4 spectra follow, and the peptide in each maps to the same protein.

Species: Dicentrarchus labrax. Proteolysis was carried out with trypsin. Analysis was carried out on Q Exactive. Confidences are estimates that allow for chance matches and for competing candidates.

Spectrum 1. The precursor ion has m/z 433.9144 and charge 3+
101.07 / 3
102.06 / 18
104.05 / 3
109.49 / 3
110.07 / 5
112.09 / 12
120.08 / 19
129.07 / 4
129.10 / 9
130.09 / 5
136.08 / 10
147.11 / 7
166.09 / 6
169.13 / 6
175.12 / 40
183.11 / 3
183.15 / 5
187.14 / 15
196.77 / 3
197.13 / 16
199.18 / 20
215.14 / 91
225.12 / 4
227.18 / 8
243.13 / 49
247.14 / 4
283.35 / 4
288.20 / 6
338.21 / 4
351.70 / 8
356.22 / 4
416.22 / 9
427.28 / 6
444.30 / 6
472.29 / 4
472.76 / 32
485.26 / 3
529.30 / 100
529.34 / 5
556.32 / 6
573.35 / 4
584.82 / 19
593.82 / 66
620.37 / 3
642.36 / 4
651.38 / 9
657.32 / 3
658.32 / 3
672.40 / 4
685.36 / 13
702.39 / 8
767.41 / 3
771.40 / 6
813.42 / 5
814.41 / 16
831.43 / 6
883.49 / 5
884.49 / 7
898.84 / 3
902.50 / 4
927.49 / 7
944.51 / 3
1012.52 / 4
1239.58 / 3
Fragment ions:
102.06 → E immonium
112.09 → R-NH3 immonium
175.12 → y1
199.18 → internal LL-CO
215.14 → a2
225.12 → b2-H2O
227.18 → internal LL
243.13 → b2
338.21 → b3-H2O
351.70 → y5²⁺
356.22 → b3
416.22 → y6²⁺
427.28 → y3-NH3
444.30 → y3
472.76 → y7²⁺
485.26 → internal ELLE
529.30 → y8²⁺
556.32 → y4-NH3
573.35 → y4
584.82 → y9-H2O²⁺
593.82 → y9²⁺
685.36 → y5-NH3
702.39 → y5
813.42 → y6-H2O
814.41 → y6-NH3
831.43 → y6
927.49 → y7-NH3
944.51 → y7
Candidate peptides:
#1 IELLEEELRR - confident

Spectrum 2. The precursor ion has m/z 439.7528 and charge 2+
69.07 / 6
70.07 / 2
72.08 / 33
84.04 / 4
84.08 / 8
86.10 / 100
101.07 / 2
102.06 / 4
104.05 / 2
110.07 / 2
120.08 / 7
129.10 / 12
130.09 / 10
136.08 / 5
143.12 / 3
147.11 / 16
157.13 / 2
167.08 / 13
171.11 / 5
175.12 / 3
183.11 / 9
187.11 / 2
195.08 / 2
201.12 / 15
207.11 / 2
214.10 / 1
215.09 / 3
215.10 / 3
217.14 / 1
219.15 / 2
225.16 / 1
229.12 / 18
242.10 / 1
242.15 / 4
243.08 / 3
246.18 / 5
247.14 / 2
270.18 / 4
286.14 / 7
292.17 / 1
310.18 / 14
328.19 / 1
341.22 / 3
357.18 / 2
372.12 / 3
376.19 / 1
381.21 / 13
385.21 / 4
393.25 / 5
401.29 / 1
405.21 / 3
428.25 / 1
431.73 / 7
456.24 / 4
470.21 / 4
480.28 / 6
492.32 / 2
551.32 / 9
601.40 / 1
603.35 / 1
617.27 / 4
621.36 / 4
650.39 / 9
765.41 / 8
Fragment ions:
72.08 → V immonium
84.08 → K-NH3 immonium
86.10 → L/I immonium
129.10 → y1-H2O
130.09 → y1-NH3
136.08 → Y immonium
143.12 → internal VA-CO
147.11 → y1
171.11 → internal VA
187.11 → internal DV-CO
201.12 → a2
215.10 → internal DV
229.12 → b2
242.15 → internal AVA
270.18 → internal VAV
286.14 → internal DVA
292.17 → y2-H2O
310.18 → y2
328.19 → b3
341.22 → internal VAVA
381.21 → y3
385.21 → internal DVAV
405.21 → internal AVAY
480.28 → y4
551.32 → y5
650.39 → y6
765.41 → y7
Candidate peptides:
#1 IDVAVAYK - confident

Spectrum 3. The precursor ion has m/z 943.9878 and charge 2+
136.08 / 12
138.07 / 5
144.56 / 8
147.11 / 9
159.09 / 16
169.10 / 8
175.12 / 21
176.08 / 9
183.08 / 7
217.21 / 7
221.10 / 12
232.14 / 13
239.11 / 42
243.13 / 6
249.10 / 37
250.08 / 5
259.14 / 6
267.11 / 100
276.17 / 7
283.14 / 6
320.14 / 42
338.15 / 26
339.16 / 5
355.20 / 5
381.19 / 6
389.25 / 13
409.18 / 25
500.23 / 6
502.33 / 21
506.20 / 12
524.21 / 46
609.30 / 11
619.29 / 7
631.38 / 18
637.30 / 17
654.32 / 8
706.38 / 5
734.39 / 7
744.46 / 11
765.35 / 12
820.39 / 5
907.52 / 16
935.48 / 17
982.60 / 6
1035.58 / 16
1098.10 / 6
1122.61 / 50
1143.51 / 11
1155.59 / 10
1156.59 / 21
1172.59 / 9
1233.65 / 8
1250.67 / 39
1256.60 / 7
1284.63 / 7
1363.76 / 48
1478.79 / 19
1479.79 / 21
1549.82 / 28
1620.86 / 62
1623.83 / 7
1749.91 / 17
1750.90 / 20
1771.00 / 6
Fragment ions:
136.08 → Y immonium
175.12 → y1
239.11 → a2
243.13 → internal IE
249.10 → b2-H2O
259.14 → y2-NH3
267.11 → b2
276.17 → y2
320.14 → b3-H2O
338.15 → b3
381.19 → a4
389.25 → y3
409.18 → b4
502.33 → y4
506.20 → b5-H2O
524.21 → b5
609.30 → a6
619.29 → b6-H2O
631.38 → y5
637.30 → b6
744.46 → y6
765.35 → b7
907.52 → y7
935.48 → precursor-NH3²⁺
1035.58 → y8
1122.61 → y9
1143.51 → b10
1233.65 → y10-NH3
1250.67 → y10
1256.60 → b11
1363.76 → y11
1478.79 → y12
1479.79 → y12 iso1
1549.82 → y13
1620.86 → y14
1749.91 → y15
1750.90 → y15 iso1
Candidate peptides:
#1 HEAADLQSQYIELLTR - confident

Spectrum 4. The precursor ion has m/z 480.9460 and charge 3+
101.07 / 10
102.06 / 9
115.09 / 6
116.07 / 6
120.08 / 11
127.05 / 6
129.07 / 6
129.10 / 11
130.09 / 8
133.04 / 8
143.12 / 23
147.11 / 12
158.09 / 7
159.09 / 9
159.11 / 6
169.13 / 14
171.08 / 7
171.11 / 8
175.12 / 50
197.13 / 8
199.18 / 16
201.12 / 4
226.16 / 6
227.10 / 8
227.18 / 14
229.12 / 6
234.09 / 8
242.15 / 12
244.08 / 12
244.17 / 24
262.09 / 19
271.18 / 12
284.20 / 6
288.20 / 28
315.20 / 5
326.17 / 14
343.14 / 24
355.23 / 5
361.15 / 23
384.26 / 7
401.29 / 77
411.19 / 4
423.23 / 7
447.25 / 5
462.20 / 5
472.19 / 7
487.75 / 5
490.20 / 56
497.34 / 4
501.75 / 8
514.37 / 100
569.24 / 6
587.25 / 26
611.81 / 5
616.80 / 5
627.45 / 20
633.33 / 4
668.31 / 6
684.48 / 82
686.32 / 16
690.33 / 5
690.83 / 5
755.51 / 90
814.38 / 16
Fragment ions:
101.07 → internal AG-CO
102.06 → E immonium
129.07 → internal AG
133.04 → a1
143.12 → internal VA-CO
158.09 → y1-NH3
169.13 → internal PV-CO
171.11 → internal VA
175.12 → y1
197.13 → internal PV
199.18 → internal LL-CO
201.12 → internal TV
227.10 → internal EP
227.18 → internal LL
229.12 → internal VE
234.09 → a2
242.15 → internal AGL
244.08 → b2-H2O
262.09 → b2
271.18 → y2-NH3
284.20 → internal GLL
288.20 → y2
326.17 → internal VEP
343.14 → b3-H2O
355.23 → internal AGLL
361.15 → b3
384.26 → y3-NH3
401.29 → y3
462.20 → a4
472.19 → b4-H2O
490.20 → b4
497.34 → y4-NH3
514.37 → y4
569.24 → b5-H2O
587.25 → b5
627.45 → y5
668.31 → b6-H2O
684.48 → y6
686.32 → b6
755.51 → y7
814.38 → b8
Candidate peptides:
#1 C[Carbamidomethyl]TVEPVAGLLLLR - confident

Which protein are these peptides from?
Desmoplakin a (LOC127373778, A0A8C4HWH1).